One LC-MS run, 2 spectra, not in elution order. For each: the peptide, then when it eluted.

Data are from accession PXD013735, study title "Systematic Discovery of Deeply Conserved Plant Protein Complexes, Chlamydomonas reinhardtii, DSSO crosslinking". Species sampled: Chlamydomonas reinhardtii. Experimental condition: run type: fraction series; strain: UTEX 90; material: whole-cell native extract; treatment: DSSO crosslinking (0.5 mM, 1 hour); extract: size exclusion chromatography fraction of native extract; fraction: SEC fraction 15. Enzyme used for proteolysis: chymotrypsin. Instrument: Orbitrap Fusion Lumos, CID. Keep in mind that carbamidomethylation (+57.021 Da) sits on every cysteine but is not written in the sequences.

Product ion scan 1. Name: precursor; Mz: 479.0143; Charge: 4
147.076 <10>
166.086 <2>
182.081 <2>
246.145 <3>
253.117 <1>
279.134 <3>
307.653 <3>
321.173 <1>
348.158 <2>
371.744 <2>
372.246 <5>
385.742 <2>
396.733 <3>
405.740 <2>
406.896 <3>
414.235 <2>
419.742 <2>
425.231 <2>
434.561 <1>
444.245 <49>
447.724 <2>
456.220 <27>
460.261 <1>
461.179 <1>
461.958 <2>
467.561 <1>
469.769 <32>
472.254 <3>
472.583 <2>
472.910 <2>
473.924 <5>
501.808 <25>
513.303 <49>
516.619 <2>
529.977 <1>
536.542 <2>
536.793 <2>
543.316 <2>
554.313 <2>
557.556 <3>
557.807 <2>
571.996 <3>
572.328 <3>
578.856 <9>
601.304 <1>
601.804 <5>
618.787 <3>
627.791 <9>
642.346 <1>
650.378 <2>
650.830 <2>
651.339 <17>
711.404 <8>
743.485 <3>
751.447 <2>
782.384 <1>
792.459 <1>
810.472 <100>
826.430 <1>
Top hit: RRGEDAPEPRVVGKISF
Estimated probability: 99%
Peak labels: y1 = 166.086; y2 = 253.117; y9^2 = 501.808; b5^2 = 307.653; b7 = 782.384; b8^2 = 456.220; b13^3 = 473.924; b14^3 = 516.619; b15^3 = 554.313
Recorded at 32.7 min

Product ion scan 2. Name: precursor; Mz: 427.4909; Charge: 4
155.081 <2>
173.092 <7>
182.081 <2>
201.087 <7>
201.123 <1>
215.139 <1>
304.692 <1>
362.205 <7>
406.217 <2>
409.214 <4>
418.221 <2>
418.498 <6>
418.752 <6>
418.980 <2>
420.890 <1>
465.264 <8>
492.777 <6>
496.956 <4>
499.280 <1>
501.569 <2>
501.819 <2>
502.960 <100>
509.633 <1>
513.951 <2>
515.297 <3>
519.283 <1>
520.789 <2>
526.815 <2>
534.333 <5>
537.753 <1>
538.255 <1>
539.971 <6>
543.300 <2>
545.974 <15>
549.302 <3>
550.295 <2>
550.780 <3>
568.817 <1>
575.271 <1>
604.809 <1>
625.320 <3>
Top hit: AELTRVGKEDKLKGY
Estimated probability: 99%
Peak labels: y1 = 182.081; y5^2 = 304.692; y6^2 = 362.205; y9^2 = 519.283; y10^2 = 568.817; y12^3 = 465.264; y13^3 = 502.960; y14^3 = 545.974; b2 = 201.087; b9^2 = 492.777; b10^2 = 550.295; a2 = 173.092; internal LT = 215.139
Recorded at 19.7 min